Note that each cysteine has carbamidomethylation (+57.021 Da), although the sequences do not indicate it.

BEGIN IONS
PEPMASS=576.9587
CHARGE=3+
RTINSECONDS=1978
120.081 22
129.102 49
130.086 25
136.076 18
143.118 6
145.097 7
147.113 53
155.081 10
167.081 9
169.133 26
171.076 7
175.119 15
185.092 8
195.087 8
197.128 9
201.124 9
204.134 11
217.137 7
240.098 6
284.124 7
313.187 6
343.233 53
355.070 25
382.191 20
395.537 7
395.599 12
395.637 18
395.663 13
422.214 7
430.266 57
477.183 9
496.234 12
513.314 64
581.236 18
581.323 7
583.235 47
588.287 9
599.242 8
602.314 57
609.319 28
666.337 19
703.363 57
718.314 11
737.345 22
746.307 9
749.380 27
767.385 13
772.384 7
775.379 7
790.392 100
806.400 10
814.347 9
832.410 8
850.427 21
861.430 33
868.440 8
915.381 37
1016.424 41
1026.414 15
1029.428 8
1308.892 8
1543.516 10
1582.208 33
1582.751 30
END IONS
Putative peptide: LMHGGLGTTASTGDSPVK (0.99)
Formula: C72H121N21O26S; Explained intensity: 56%; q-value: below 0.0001; Neutral mass: 1727.854 Da
Labelled peaks: {"y1-H2O": 129.102, "y1-NH3": 130.086, "y1": 147.113, "int SP-H2O": 167.081, "int PV-CO": 169.133, "int SP": 185.092, "int HG": 195.087, "int PV": 197.128, "a2": 217.137, "y3": 343.233, "b3": 382.191, "y9-H2O^2+": 422.214, "y4": 430.266, "b5": 496.234, "a6": 581.323, "y6": 602.314, "b6": 609.319, "b7": 666.337, "y7": 703.363, "b8-H2O": 749.380, "b8": 767.385, "y8-H2O": 772.384, "y8": 790.392, "b9-H2O": 850.427, "y9": 861.430, "b9": 868.440, "b17": 1582.751}

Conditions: Sample: Schistosoma mansoni. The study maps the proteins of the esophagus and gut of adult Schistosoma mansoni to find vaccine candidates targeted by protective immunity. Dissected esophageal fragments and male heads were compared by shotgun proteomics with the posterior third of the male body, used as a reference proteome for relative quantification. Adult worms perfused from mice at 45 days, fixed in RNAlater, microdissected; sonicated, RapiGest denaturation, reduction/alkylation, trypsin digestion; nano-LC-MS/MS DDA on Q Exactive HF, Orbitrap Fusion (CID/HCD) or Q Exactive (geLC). Experimental condition: material: esophageal fragment; time: adult, 45 days after mouse infection. Protein cleavage by trypsin.